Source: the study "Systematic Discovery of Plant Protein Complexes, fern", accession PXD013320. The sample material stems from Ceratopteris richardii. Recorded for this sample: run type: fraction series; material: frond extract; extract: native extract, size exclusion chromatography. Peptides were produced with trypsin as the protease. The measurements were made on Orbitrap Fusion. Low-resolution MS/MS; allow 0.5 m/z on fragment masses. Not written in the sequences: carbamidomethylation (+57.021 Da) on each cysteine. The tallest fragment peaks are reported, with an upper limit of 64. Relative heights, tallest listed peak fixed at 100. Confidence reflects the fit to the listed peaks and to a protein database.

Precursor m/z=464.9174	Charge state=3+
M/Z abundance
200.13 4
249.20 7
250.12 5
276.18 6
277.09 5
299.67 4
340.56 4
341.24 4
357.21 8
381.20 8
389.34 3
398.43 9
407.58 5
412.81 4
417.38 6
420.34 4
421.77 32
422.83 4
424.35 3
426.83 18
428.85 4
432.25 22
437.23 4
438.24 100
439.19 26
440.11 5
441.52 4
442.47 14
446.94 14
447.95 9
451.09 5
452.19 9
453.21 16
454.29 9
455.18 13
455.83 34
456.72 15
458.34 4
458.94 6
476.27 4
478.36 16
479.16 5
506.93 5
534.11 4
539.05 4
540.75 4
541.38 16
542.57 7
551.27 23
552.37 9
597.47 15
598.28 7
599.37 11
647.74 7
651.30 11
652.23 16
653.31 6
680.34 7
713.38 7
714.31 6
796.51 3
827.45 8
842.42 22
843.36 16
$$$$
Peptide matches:
1) AKIEVGDEIGSFK, high, 99%
Modified residues: none | Monoisotopic mass: 1391.7296 Da | Error: +0.5 ppm | Intensity explained: 49% | Protein's organism: Ceratopteris richardii | Residues whose order the peaks leave open: A1-K2, S11-K13
Identified fragments:
y3 381.20
y4 438.24
y5 551.27
y6 680.34
y7^2 398.43
y8^2 426.83
y9^2 476.27
y10^2 540.75
y11^2 597.47
b2 200.13
b5 541.38
b6^2 299.67
b7 713.38
b7^2 357.21
b8 842.42
b8^2 421.77
b9^2 478.36
b10^2 506.93
y4 13C 439.19
b5 13C 542.57
y5 13C 552.37